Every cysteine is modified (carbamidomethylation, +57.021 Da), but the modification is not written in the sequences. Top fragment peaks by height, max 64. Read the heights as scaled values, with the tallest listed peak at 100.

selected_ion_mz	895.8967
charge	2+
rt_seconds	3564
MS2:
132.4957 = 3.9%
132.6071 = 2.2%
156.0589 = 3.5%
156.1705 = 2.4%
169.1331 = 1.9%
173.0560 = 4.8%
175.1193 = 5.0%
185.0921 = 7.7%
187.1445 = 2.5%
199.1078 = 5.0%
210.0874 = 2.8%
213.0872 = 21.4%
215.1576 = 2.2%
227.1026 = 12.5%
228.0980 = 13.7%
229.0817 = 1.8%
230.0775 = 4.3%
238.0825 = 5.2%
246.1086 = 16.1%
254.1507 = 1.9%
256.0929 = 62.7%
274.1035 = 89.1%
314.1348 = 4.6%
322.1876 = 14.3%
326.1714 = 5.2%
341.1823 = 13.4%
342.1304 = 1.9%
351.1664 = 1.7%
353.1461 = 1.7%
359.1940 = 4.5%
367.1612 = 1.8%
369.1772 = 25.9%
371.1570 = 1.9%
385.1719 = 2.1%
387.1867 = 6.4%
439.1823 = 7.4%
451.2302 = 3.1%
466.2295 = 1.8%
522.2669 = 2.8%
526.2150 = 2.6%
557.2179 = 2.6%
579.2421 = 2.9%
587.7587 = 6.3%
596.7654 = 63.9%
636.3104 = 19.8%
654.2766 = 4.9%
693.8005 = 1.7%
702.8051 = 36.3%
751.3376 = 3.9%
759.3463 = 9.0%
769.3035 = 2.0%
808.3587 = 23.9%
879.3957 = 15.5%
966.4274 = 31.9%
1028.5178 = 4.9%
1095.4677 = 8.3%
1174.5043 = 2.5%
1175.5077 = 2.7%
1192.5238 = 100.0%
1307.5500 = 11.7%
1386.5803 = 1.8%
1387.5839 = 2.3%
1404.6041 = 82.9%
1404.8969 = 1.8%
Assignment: DGTLPDPESAGDNAEFR
Probability: 99%
Modifications: none
Formula: C74H111N21O31
Mass error: +1.9 ppm
Bonds covered: 15 of 16
Protein's organism: Ectocarpus siliculosus
Observed mass: 1789.779 Da
Peak assignments: 173.0560 -> b2, 175.1193 -> y1, 185.0921 -> int. PD-28, 199.1078 -> int. PE-28, 213.0872 -> int. PD, 227.1026 -> int. PE, 230.0775 -> int. DN, 246.1086 -> a3, 256.0929 -> b3-18, 274.1035 -> b3, 314.1348 -> int. PES, 322.1876 -> y2, 326.1714 -> int. LPD, 342.1304 -> int. DPE, 359.1940 -> a4, 369.1772 -> b4-18, 385.1719 -> int. PESA, 387.1867 -> b4, 439.1823 -> int. PDPE, 451.2302 -> y3, 466.2295 -> b5-18, 522.2669 -> y4, 526.2150 -> int. PDPES, 557.2179 -> int. PESAGD, 587.7587 -> y11-18^2, 596.7654 -> y11^2, 636.3104 -> y5, 654.2766 -> y12^2, 693.8005 -> y13-18^2, 702.8051 -> y13^2, 751.3376 -> y6, 759.3463 -> y14^2, 808.3587 -> y7, 879.3957 -> y8, 966.4274 -> y9, 1095.4677 -> y10, 1174.5043 -> y11-18, 1175.5077 -> y11-18 13C, 1192.5238 -> y11, 1307.5500 -> y12, 1386.5803 -> y13-18, 1387.5839 -> y13-17, 1404.6041 -> y13

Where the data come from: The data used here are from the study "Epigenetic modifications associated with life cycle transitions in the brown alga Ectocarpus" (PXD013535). The sample was obtained from Ectocarpus siliculosus. Histones acid-extracted from isolated nuclei, TCA-precipitated, separated on 14% SDS-PAGE; bands excised and digested with trypsin/LysC (or chymotrypsin, ArgC, elastase); nanoLC-MS/MS on Q Exactive HF-X or TripleTOF 6600, Mascot search. The sample: strain: Ec32; material: histones from isolated nuclei; extract: acid-extracted histones, SDS-PAGE gel band, protease digest. For digestion, trypsin was used. Acquired on Q Exactive HF-X with HCD.